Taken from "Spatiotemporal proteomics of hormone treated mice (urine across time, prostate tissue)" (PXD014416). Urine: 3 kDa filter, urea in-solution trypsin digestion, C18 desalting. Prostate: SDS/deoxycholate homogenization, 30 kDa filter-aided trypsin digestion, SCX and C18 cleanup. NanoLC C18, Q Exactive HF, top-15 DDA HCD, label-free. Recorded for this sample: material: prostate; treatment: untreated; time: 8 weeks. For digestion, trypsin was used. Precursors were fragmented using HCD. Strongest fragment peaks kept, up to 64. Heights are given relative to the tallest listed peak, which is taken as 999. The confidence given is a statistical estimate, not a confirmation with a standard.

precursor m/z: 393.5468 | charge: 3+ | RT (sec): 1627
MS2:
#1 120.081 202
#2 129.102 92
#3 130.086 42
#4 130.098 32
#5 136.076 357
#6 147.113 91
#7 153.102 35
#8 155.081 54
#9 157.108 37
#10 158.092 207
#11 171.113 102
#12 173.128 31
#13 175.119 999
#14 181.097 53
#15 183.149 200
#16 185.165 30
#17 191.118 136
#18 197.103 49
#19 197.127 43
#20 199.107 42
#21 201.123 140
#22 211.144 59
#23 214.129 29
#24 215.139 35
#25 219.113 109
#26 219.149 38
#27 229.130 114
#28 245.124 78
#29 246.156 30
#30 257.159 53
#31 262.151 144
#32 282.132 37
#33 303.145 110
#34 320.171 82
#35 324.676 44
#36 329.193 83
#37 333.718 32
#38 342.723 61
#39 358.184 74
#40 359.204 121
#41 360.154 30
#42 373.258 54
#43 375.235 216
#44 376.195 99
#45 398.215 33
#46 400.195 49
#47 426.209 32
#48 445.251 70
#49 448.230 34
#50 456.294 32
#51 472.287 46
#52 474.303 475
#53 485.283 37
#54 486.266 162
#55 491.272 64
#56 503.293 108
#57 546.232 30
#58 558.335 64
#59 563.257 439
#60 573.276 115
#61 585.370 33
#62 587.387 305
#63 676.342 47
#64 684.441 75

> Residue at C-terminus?
R (arginine).

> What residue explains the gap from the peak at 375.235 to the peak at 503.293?
The separation is 128.058, consistent with glutamine (Q) at residue mass 128.059.

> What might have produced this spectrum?
YRQDLQLSR (99%)

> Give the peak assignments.
175.119: y1
563.257: b4
136.076: Y immonium
375.235: y3
158.092: y1-NH3
486.266: y4-NH3
262.151: y2
201.123: internal LS
303.145: b2-NH3
503.293: y4
320.171: b2
245.124: y2-NH3
400.195: internal RQD
676.342: b5
157.108: y1-H2O
485.283: y4-H2O
282.132: b4²⁺
448.230: b3
173.128: internal LS-CO
546.232: b4-NH3

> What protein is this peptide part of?
Nucleotide exchange factor SIL1 (Sil1, Q9EPK6), residues 416 to 424.

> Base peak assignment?
Peak m/z 175.119 -> y1: the last residue (R), charge 1+.